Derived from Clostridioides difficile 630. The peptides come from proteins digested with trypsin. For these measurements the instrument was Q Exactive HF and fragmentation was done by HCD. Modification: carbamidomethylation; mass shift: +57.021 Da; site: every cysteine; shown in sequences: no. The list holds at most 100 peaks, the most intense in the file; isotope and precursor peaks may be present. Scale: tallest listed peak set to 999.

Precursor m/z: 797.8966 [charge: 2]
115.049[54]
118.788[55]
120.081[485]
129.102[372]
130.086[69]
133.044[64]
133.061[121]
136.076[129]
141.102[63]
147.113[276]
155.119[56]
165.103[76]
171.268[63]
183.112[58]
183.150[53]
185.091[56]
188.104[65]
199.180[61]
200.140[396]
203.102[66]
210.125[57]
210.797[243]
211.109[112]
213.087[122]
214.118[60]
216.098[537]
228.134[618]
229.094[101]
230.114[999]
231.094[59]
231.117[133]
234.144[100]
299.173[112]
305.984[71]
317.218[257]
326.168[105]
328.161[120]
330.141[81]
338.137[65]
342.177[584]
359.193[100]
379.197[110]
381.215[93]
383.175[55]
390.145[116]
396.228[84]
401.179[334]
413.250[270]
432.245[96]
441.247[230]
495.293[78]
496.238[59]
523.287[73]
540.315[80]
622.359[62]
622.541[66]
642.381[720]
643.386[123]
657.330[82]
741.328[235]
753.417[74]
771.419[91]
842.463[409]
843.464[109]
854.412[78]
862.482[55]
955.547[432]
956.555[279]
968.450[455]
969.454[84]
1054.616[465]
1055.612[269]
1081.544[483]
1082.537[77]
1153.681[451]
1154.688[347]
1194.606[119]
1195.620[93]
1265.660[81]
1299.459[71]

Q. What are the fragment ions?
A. 147.113: y1 +K | 234.144: y2 +S | 381.215: y3 +F | 496.238: y4 +D | 741.328: y6 +NM | 854.412: y7 +I | 968.450: y8 +N | 1081.544: y9 +L | 1194.606: y10 +L | 1265.660: y11 +A | 216.098: b2 +NT | 330.141: b3 +N | 401.179: b4 +A | 129.102: y1-H2O | 130.086: y1-NH3 | 383.175: b4-H2O | 188.104: a2 | 299.173: NAL internal | 120.081: imm. F | 969.454: y8 M+1

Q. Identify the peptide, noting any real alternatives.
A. NTNALLNINMDFSK
Assignment confidence: 99%
Likely co-fragmented peptide: LNNVVVIAEPIDGLK [z=2] - 228.134: b2 | 317.218: y3 | 342.177: b3 | 432.245: y4 | 441.247: b4 | 540.315: b5 | 642.381: y6 | 842.463: y8 | 955.547: y9 | 1054.616: y10 | 1153.681: y11